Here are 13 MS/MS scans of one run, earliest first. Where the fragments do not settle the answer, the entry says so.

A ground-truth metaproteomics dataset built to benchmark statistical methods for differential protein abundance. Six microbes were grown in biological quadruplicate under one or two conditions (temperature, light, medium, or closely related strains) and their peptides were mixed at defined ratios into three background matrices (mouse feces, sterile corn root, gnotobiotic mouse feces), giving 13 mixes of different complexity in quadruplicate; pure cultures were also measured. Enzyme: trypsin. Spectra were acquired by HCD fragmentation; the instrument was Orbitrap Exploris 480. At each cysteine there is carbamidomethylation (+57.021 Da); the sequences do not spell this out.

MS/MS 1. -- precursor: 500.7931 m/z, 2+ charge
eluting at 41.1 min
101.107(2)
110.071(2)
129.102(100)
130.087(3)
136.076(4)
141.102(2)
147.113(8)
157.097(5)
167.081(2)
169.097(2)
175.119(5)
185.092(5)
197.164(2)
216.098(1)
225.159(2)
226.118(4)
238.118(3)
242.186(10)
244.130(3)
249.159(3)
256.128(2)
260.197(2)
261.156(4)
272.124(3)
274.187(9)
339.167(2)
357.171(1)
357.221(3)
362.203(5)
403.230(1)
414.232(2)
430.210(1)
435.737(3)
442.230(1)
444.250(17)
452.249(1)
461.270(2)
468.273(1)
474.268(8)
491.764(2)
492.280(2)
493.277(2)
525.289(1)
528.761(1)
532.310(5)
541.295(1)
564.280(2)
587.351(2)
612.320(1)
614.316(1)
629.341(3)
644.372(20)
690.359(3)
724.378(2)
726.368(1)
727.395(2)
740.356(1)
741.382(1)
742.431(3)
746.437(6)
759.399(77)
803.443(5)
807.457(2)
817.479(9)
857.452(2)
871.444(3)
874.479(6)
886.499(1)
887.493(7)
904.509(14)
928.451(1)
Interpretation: IKDGIAEVR - 99%
Mass error: +0.4 ppm; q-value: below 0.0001; Order not shown by the fragments: none
Interpreted peaks:
175.12	y1
274.19	y2
403.23	y3
474.27	y4
587.35	y5
644.37	y6
759.40	y7
887.49	y8
444.25	y8²⁺
242.19	b2
414.23	b4
727.40	b7
741.38	y7-H2O
435.74	y8-NH3²⁺
225.16	b2-NH3
492.28	prec-NH3²⁺
101.11	immonium K
Likely also present: KALNMAINK, 2+, precursor 501.79. Ions: y1 147.11, y2 261.16, b6 629.34, y6 690.36, b7 742.43, y7 803.44, y8 874.48

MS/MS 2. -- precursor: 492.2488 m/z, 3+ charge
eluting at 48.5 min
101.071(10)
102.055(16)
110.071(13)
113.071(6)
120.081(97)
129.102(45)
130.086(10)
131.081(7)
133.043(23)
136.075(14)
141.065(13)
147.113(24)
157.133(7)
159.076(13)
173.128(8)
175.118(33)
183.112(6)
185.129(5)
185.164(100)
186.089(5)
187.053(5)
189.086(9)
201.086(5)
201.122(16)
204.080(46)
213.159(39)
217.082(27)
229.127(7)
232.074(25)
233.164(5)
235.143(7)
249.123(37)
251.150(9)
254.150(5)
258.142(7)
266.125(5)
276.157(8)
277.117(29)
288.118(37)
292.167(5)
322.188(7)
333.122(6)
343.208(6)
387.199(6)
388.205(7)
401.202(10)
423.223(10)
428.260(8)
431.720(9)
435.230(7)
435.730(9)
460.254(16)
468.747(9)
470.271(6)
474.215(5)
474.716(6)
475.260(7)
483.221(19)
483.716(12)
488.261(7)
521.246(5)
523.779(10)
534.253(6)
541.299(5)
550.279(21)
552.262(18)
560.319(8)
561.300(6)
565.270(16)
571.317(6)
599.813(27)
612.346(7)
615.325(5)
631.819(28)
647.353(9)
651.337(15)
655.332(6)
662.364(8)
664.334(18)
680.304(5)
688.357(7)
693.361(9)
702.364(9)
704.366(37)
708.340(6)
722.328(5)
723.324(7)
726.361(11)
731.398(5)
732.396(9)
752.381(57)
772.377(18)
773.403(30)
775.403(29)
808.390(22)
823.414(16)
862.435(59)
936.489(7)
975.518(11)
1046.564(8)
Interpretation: FEVYKDKGGEFR - 99%
Mass error: -0.4 ppm; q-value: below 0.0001; Order not shown by the fragments: G8-E10
Interpreted peaks:
175.12	y1
322.19	y2
565.27	y5
693.36	y6
808.39	y7
936.49	y8
468.75	y8²⁺
550.28	y9²⁺
599.81	y10²⁺
664.33	y11²⁺
277.12	b2
655.33	y11-H2O²⁺
249.12	a2
102.06	immonium E
120.08	immonium F
136.08	immonium Y
Likely also present: CATVEFEK, 2+, precursor 492.23. Ions: y1 147.11, b2 232.07, y2 276.16, b3 333.12, y3 423.22, y4 552.26, y5 651.34, y6 752.38, y7 823.41

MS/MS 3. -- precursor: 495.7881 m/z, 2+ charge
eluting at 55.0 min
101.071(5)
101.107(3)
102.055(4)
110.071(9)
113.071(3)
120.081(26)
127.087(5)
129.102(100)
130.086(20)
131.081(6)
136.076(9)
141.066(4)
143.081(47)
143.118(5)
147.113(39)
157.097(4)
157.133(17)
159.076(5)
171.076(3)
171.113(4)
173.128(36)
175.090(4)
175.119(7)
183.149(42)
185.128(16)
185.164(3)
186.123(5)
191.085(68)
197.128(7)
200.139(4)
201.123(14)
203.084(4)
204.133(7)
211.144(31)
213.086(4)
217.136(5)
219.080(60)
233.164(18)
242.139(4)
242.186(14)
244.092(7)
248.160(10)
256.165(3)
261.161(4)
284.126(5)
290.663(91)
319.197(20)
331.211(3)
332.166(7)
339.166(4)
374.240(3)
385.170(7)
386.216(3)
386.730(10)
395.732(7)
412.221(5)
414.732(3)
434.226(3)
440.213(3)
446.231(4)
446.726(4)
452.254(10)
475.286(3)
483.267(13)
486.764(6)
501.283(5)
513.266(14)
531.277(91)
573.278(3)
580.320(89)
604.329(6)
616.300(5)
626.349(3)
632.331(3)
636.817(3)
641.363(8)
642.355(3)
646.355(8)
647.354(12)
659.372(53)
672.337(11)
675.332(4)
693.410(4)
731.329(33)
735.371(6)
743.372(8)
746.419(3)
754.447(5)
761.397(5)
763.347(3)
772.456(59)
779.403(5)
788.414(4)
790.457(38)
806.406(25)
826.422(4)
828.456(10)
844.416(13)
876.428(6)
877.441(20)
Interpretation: TVPLPPPNR - 99%
Mass error: -4.2 ppm; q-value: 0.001; Order not shown by the fragments: T1-V2, P7-N8
Interpreted peaks:
175.12	y1
386.22	y3
483.27	y4
242.14	y4²⁺
580.32	y5
290.66	y5²⁺
693.41	y6
790.46	y7
395.73	y7²⁺
201.12	b2
173.13	a2

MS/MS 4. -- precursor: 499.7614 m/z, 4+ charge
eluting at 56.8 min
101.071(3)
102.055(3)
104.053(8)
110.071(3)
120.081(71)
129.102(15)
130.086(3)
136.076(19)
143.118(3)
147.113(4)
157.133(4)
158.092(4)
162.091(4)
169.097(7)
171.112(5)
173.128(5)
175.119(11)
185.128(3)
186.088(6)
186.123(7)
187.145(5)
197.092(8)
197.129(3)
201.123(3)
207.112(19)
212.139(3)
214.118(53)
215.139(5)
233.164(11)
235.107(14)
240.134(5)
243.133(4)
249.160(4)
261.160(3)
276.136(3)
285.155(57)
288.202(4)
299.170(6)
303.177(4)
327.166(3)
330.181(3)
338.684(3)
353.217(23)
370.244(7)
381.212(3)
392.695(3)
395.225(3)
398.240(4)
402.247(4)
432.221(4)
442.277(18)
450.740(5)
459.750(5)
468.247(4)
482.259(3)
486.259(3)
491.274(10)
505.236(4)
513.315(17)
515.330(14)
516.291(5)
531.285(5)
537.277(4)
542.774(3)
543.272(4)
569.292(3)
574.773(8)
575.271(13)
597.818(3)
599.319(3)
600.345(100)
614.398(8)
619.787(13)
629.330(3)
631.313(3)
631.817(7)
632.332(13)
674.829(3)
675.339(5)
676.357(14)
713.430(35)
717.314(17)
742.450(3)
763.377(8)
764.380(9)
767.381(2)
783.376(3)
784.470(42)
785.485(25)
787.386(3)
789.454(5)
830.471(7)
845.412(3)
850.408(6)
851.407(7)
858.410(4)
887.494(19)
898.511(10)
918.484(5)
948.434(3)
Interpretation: QLKTDTDYIEIGKSEGAK - 90%
Mass error: +0.2 ppm; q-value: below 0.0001; Order not shown by the fragments: Q1-K3, D5-D7, G12-A17
Interpreted peaks:
147.11	y1
676.36	y7
338.68	y7²⁺
789.45	y8
395.23	y8²⁺
918.48	y9
459.75	y9²⁺
516.29	y10²⁺
597.82	y11²⁺
763.38	y14²⁺
370.24	b3
129.10	y1-H2O
130.09	y1-NH3
201.12	y2-NH3
450.74	y9-H2O²⁺
353.22	b3-NH3
569.29	b5-NH3
285.16	b5-NH3²⁺
392.70	b7-H2O²⁺
948.43	b8-NH3
101.07	a1
102.06	immonium E
136.08	immonium Y
Likely also present: VNAISAGPIR, 2+, precursor 499.29. Ions: y1 175.12, b2 214.12, y2 288.20, b4 398.24, y4 442.28, y5 513.32, y6 600.35, y7 713.43, y8 784.47, y9 898.51

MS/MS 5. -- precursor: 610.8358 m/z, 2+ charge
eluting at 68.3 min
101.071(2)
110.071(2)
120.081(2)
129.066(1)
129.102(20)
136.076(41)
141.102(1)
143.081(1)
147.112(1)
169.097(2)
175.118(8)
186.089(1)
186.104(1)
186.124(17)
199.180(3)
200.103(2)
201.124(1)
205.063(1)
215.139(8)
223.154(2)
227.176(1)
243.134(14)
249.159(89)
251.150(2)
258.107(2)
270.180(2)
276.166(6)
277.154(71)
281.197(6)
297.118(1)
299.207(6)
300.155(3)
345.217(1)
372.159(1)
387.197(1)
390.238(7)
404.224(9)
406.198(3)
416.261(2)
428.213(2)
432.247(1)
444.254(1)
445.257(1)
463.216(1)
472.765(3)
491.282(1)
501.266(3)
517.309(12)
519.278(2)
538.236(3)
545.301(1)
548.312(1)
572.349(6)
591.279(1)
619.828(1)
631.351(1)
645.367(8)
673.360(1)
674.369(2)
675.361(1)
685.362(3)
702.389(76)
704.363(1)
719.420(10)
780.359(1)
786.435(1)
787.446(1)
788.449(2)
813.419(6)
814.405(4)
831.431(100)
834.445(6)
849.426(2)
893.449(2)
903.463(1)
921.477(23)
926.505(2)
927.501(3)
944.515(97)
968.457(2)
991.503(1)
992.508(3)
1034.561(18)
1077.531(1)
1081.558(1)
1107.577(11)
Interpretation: LYIEGQLQTR - 99%
Mass error: +0.8 ppm; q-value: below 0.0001; Order not shown by the fragments: none
Interpreted peaks:
175.12	y1
276.17	y2
404.22	y3
517.31	y4
645.37	y5
702.39	y6
831.43	y7
944.52	y8
472.77	y8²⁺
1107.58	y9
277.15	b2
390.24	b3
519.28	b4
704.36	b6
387.20	y3-NH3
685.36	y6-NH3
813.42	y7-H2O
814.41	y7-NH3
926.51	y8-H2O
501.27	b4-H2O
927.50	b8-H2O
249.16	a2
186.09	internal GQ
215.14	internal IE-CO
243.13	internal IE
300.16	internal IEG
406.20	internal YIE
428.21	internal IEGQ
463.22	internal YIEG
101.07	immonium Q
136.08	immonium Y

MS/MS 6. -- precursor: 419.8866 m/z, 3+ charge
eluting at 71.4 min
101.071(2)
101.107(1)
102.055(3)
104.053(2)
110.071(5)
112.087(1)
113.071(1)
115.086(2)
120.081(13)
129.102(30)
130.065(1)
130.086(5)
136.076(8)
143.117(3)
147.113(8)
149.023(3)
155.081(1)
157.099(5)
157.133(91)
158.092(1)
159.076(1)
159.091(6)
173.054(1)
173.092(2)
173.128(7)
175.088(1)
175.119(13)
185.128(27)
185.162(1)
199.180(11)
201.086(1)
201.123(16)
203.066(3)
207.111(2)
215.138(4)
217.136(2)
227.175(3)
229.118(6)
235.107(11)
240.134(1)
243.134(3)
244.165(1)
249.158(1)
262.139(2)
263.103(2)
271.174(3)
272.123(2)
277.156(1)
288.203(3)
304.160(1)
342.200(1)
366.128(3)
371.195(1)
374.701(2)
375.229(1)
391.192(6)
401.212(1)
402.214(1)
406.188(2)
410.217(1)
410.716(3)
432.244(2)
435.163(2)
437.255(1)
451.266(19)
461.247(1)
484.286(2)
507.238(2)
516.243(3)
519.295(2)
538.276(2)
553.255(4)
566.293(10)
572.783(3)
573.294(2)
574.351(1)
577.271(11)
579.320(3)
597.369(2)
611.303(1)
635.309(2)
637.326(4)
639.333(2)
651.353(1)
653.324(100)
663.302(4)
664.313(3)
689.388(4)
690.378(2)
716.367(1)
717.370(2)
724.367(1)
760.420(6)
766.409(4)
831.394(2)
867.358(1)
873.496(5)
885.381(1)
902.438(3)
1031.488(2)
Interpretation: ILEADHFGLDK - 90%
Mass error: -1.7 ppm; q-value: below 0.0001; Order not shown by the fragments: none
Interpreted peaks:
147.11	y1
262.14	y2
375.23	y3
432.24	y4
579.32	y5
716.37	y6
831.39	y7
902.44	y8
1031.49	y9
516.24	y9²⁺
572.78	y10²⁺
227.18	b2
129.10	y1-H2O
130.09	y1-NH3
507.24	y9-H2O²⁺
199.18	a2
101.11	immonium K
102.06	immonium E
110.07	immonium H
120.08	immonium F

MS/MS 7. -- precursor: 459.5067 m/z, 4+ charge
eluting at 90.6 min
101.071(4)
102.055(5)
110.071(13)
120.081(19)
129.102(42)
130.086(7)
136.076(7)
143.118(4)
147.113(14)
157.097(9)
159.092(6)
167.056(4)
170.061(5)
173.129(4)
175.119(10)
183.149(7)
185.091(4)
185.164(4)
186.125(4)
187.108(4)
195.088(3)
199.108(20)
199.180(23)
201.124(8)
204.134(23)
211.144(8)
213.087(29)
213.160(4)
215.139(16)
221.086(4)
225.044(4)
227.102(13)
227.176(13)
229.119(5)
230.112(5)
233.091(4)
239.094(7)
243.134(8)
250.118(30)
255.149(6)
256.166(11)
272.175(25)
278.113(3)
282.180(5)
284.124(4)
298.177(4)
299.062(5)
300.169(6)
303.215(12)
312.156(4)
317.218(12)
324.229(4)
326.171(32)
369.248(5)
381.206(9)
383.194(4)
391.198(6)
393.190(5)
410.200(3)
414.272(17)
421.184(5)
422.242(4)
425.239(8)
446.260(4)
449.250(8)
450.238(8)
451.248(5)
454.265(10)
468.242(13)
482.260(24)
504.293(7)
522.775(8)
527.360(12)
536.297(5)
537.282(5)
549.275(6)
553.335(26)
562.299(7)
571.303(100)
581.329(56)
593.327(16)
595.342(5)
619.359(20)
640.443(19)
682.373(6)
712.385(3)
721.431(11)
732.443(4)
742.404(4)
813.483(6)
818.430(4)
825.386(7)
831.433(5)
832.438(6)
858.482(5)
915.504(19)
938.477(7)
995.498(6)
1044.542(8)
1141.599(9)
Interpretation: VGVPDLLPEGHKFELGK - 99%
Mass error: -0.6 ppm; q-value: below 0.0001; Order not shown by the fragments: V1-G2, P4-D5
Interpreted peaks:
147.11	y1
204.13	y2
317.22	y3
446.26	y4
593.33	y5
721.43	y6
858.48	y7
915.50	y8
1044.54	y9
522.78	y9²⁺
1141.60	y10
571.30	y10²⁺
381.21	y10³⁺
157.10	b2
256.17	b3
468.24	b5
581.33	b6
130.09	y1-NH3
186.13	y2-H2O
187.11	y2-NH3
449.25	y8-H2O²⁺
562.30	y10-H2O²⁺
450.24	b5-H2O
129.10	a2
553.34	a6
183.15	internal LP-CO
185.09	internal PD-CO
195.09	internal GH
199.11	internal PE-CO
199.18	internal LL-CO
201.12	internal DL-CO
211.14	internal LP
213.09	internal PD
215.14	internal EL-CO
227.10	internal PE
227.18	internal LL
229.12	internal DL
243.13	internal EL
284.12	internal PEG
312.16	internal VPD
324.23	internal LLP
326.17	internal PDL
421.18	internal PEGH
425.24	internal VPDL
549.28	internal PEGHK
102.06	immonium E
110.07	immonium H
120.08	immonium F

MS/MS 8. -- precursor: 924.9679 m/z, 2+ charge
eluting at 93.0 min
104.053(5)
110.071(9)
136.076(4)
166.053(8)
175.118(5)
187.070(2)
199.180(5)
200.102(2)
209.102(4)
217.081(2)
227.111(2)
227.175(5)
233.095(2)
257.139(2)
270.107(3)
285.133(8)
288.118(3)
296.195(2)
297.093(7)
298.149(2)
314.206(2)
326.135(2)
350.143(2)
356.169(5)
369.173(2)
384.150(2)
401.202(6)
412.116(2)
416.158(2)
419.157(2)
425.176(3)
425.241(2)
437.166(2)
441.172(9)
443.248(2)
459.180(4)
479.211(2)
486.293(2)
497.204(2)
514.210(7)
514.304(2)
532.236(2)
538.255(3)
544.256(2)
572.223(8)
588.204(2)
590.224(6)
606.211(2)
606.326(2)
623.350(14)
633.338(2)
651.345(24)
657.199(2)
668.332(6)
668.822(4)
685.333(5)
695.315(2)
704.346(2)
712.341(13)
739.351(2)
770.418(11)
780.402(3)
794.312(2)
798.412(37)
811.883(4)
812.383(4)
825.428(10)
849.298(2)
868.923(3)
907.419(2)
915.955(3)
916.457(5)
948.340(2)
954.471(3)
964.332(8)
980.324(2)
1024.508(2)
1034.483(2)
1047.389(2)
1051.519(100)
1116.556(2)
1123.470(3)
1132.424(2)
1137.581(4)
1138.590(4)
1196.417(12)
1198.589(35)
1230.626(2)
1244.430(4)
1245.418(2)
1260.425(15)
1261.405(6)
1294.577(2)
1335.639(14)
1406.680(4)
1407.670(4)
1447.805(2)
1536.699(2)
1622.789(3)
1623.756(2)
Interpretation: ILSEAHFPELPNYYR - 99%
Mass error: +0.3 ppm; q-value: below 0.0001; Order not shown by the fragments: P11-Y14
Interpreted peaks:
175.12	y1
712.34	y5
825.43	y6
954.47	y7
1051.52	y8
1198.59	y9
1335.64	y10
668.33	y10²⁺
1406.68	y11
811.88	y13²⁺
227.18	b2
314.21	b3
443.25	b4
651.35	b6
798.41	b7
1024.51	b9
1137.58	b10
695.32	y5-NH3
1034.48	y8-NH3
296.20	b3-H2O
425.24	b4-H2O
633.34	b6-H2O
780.40	b7-H2O
199.18	a2
623.35	a6
770.42	a7
915.96	prec-H2O²⁺
916.46	prec-NH3²⁺
209.10	internal AH
217.08	internal SE
257.14	internal HF-CO
270.11	internal SEA-H2O
285.13	internal HF
288.12	internal SEA
356.17	internal AHF
401.20	internal LSEA
425.18	internal SEAH
441.17	internal NYY
110.07	immonium H
136.08	immonium Y
812.38	y13²⁺ iso1
1138.59	b10 iso1

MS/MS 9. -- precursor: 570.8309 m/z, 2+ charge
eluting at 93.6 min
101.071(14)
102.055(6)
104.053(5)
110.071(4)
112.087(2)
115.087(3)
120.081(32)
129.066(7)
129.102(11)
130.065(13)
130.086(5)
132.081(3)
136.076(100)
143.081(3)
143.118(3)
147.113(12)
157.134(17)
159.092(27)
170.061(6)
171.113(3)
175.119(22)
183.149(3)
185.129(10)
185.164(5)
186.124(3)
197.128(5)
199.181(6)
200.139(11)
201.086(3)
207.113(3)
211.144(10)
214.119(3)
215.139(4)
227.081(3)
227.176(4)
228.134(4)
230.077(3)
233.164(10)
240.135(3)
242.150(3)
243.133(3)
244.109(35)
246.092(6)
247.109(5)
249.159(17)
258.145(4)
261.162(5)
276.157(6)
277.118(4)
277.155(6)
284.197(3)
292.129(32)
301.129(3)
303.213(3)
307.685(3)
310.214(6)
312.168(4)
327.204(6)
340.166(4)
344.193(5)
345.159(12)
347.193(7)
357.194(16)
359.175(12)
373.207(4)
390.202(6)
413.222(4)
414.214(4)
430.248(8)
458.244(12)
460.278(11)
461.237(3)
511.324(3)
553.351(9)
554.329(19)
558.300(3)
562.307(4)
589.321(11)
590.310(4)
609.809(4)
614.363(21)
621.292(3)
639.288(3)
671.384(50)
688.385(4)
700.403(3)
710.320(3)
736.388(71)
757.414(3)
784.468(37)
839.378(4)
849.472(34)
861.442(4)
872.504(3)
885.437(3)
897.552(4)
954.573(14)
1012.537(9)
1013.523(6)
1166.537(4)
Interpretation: WGIIGPGTIAR - 99%
Mass error: +1.9 ppm; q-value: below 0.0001; Order not shown by the fragments: P6-A10
Interpreted peaks:
175.12	y1
614.36	y6
307.69	y6²⁺
671.38	y7
784.47	y8
897.55	y9
954.57	y10
244.11	b2
357.19	b3
284.20	internal GII
112.09	immonium R-NH3
159.09	immonium W
Likely also present: GAYLFELAEK, 2+, precursor 570.80. Ions: b2 129.07, y1 147.11, y2 276.16, b3 292.13, y3 347.19, y4 460.28, y5 589.32, y6 736.39, y7 849.47, y8 1012.54

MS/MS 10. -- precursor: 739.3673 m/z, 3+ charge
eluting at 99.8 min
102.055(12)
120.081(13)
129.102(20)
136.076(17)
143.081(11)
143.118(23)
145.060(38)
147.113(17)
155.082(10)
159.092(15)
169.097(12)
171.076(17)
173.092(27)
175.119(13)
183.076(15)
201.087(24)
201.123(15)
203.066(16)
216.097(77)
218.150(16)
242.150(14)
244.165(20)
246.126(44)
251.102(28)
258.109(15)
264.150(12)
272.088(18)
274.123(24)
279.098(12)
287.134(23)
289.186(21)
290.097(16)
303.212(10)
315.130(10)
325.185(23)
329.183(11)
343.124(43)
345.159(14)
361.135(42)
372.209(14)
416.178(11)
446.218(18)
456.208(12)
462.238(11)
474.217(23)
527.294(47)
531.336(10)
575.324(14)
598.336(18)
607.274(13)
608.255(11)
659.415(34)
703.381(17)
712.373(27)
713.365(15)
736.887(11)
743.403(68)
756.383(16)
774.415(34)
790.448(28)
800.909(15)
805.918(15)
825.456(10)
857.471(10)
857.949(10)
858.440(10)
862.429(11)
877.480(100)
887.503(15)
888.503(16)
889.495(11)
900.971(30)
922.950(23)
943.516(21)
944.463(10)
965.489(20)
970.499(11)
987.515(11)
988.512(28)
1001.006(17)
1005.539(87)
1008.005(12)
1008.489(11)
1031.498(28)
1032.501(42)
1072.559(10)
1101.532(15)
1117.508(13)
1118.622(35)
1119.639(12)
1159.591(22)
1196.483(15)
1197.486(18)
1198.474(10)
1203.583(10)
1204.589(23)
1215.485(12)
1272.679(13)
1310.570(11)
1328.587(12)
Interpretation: SGAAESLQAELSESLPDIDRK - 90%
Mass error: -7.6 ppm; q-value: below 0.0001; Order not shown by the fragments: S1-G2, S6-L7, A9-E10, S14-L15, P16-D19
Interpreted peaks:
147.11	y1
303.21	y2
743.40	y6
372.21	y6²⁺
943.52	y8
1072.56	y9
1159.59	y10
1272.68	y11
736.89	y13²⁺
800.91	y14²⁺
900.97	y16²⁺
965.49	y17²⁺
1001.01	y18²⁺
145.06	b2
216.10	b3
287.13	b4
416.18	b5
129.10	y1-H2O
329.18	internal SLQ
102.06	immonium E
Likely also present: SDSALQSMGSLLAAK, 2+, precursor 739.88. Ions: b2 203.07, y2 218.15, y3 289.19, b3 290.10, b4 361.14, b5 474.22, y8 790.45, y9 877.48, y10 1005.54, y11 1118.62

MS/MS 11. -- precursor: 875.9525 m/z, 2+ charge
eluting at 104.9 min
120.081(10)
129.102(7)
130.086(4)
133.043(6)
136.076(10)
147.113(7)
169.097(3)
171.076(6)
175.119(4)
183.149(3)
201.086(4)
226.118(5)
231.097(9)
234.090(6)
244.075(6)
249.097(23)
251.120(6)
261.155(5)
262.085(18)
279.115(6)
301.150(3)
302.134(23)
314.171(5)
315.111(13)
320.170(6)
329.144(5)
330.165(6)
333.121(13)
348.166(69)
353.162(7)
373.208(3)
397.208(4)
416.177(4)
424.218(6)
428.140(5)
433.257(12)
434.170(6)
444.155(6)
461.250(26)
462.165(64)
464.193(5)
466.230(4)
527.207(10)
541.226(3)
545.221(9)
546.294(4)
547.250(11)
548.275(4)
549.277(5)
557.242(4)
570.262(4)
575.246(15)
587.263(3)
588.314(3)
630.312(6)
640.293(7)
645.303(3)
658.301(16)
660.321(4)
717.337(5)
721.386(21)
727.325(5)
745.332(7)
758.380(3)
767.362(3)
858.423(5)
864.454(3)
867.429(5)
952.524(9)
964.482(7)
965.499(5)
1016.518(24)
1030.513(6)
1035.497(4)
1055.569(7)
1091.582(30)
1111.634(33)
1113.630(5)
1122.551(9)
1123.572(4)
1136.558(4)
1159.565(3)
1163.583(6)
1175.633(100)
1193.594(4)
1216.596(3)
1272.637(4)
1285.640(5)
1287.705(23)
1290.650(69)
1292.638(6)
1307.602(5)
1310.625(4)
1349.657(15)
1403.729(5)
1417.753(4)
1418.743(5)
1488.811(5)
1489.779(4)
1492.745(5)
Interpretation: [Gln->pyro-Glu]-QHVLPAGTGWPSIYGGK - 70% or [Gln->pyro-Glu]-QHVLPAGTGWPSLYGGK - 25%
Mass alone cannot separate the I and L versions.
Interpreted peaks, assuming the first:
147.11	y1
261.16	y3
424.22	y4
721.39	y7
964.48	y9
1122.55	y11
1193.59	y12
1290.65	y13
1403.73	y14
249.10	b2
348.17	b3
461.25	b4
1030.51	b10
129.10	y1-H2O
130.09	y1-NH3
1272.64	y13-H2O
320.17	a3
433.26	a4
867.43	prec-NH3²⁺
226.12	internal PAG
570.26	internal PAGTGW
136.08	immonium Y
Likely also present: CTAEIPLTDAM[Oxidation]IASLK, 2+, precursor 875.44. Ions: b2 262.09, b3 333.12, b4 462.17, b5 575.25, y8 864.45, y9 965.50, y11 1175.63, y13 1417.75

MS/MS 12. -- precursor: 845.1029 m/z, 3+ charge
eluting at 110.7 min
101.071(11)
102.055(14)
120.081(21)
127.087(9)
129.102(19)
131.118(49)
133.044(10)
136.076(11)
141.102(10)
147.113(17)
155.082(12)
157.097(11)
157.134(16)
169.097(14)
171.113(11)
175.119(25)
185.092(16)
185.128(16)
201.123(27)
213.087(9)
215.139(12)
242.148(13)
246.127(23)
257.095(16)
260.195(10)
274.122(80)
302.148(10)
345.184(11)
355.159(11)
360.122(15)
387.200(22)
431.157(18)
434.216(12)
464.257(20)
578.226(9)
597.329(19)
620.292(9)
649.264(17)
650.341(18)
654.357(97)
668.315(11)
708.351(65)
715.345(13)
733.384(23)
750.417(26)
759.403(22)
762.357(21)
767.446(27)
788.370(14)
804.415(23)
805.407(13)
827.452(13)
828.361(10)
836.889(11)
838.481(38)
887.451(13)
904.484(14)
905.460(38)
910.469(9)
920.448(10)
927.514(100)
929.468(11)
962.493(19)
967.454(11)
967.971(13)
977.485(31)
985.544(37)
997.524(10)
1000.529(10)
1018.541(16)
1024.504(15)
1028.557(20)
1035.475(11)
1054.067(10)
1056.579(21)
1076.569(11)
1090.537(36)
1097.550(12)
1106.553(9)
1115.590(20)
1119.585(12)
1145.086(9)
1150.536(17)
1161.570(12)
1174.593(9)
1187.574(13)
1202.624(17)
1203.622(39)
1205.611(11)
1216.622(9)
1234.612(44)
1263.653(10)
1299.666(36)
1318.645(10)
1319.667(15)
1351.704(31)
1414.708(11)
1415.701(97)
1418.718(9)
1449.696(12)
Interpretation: GAPHAWLATLTDPSSTPAEDAAILK - 99%
Mass error: +0.3 ppm; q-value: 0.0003; Order not shown by the fragments: G1-A5, P17-I23
Interpreted peaks:
147.11	y1
260.20	y2
927.51	y9
464.26	y9²⁺
1028.56	y10
1115.59	y11
1202.62	y12
1299.67	y13
650.34	y13²⁺
1414.71	y14
434.22	b5
620.29	b6
733.38	b7
804.42	b8
905.46	b9
1018.54	b10
1119.59	b11
1234.61	b12
1418.72	b14
129.10	y1-H2O
887.45	b9-H2O
1000.53	b10-H2O
1216.62	b12-H2O
101.07	a2
102.06	immonium E

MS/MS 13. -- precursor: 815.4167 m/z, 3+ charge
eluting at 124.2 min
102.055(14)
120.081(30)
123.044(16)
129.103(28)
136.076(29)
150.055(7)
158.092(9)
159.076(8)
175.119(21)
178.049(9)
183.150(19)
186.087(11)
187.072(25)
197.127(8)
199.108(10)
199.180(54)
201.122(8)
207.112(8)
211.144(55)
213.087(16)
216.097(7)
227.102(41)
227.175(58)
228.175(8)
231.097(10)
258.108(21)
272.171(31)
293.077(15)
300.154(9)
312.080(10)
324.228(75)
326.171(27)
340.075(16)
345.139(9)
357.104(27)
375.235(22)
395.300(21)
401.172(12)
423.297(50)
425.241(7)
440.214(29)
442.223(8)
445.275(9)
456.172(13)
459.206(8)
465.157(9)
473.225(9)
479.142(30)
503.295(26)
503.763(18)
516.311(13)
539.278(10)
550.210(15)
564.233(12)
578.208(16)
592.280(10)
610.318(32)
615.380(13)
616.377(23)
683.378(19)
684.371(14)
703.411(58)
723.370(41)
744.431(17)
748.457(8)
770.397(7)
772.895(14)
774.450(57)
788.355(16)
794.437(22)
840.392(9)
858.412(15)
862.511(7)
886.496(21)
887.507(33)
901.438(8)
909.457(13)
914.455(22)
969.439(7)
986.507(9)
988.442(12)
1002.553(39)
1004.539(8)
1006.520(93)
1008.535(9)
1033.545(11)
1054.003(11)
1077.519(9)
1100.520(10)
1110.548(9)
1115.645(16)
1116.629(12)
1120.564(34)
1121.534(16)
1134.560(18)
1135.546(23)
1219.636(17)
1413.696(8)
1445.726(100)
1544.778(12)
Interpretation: NANTPVWTSLLLGYGSSPLGPDGK - 90%
Mass error: -4.1 ppm; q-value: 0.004; Order not shown by the fragments: N1-A2, N3-T4, P5-L12, G15-S16, P18-K24
Interpreted peaks:
683.38	y7
770.40	y8
914.46	y10
1077.52	y11
1134.56	y12
186.09	b2
401.17	b4
129.10	y1-H2O
158.09	a2
136.08	immonium Y